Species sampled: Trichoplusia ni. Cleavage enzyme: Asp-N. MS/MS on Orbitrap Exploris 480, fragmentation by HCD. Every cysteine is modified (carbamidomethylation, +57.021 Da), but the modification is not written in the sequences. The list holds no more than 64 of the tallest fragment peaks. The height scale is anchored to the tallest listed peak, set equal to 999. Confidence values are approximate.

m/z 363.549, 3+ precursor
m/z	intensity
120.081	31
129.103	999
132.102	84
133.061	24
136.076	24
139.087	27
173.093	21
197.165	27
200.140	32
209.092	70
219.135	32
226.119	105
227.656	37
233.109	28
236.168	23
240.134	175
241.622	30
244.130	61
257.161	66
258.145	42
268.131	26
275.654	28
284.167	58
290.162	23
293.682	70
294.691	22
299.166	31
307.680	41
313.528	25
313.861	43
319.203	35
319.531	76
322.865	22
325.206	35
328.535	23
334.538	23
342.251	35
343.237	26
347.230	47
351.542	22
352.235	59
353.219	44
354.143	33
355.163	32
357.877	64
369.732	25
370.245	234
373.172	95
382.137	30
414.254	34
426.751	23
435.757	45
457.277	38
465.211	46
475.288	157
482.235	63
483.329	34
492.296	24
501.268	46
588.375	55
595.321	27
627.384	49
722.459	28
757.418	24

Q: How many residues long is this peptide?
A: Its length is 10 residues.

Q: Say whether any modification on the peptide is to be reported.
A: The answer is no.

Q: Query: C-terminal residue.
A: Serine [S].

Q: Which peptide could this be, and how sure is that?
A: DKEKLGAKLS [0.99]

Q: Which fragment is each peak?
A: y2 (219.135), b2-H2O (226.119), b2 (244.130), int(GAK) (257.161), y6^2 (294.691), b5-NH3^2 (299.166), b5^2 (307.680), y9^3 (325.206), y3 (347.230), b3-H2O (355.163), precursor-NH3^3 (357.877), int(KLGA) (370.245), b3 (373.172), y8-H2O^2 (414.254), b8-H2O^2 (426.751), b8^2 (435.757), y5-H2O (457.277), y5 (475.288), b9^2 (492.296), b4 (501.268), y6 (588.375)